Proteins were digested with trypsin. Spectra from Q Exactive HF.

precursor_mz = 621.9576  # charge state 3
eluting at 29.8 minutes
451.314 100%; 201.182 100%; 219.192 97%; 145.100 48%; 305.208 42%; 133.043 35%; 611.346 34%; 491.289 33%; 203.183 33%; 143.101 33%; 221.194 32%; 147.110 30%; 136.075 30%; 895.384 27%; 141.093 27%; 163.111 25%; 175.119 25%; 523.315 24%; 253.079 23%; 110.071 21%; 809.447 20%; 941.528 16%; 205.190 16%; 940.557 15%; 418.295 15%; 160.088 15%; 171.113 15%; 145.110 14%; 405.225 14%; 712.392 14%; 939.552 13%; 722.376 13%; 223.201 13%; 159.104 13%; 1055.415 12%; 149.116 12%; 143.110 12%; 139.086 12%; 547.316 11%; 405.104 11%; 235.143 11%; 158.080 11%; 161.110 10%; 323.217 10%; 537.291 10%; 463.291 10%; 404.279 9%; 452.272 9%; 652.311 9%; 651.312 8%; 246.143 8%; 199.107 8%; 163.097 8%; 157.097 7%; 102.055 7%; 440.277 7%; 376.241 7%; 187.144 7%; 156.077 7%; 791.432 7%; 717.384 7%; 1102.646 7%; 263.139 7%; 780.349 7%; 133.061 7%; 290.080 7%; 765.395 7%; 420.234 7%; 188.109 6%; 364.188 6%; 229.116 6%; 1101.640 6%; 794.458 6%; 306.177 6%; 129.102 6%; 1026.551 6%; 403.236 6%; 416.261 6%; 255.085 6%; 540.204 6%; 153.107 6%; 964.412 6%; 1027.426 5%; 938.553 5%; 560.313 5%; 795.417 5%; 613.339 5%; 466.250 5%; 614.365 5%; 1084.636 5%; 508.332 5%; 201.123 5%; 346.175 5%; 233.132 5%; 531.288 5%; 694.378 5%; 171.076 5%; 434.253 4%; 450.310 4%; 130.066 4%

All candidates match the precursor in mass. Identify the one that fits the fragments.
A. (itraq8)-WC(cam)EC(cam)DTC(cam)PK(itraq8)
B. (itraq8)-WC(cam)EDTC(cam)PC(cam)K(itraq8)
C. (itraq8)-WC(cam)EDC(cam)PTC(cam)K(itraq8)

C
For the b and y ions, the match counts are 6 for A, 6 for B and 10 for C.

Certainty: near certain
Interpreted peaks: 451.31 = y1+; 611.35 = y2+; 306.18 = y2++; 712.39 = y3+; 809.45 = y4+; 405.23 = y4++; 491.29 = b1+; 651.31 = b2+; 895.38 = b4+; 1055.42 = b5+; 694.38 = y3-H2O+; 791.43 = y4-H2O+; 463.29 = a1+; 1027.43 = a5+; 102.06 = immonium E; 133.04 = immonium C(cam); 305.21 = intact tag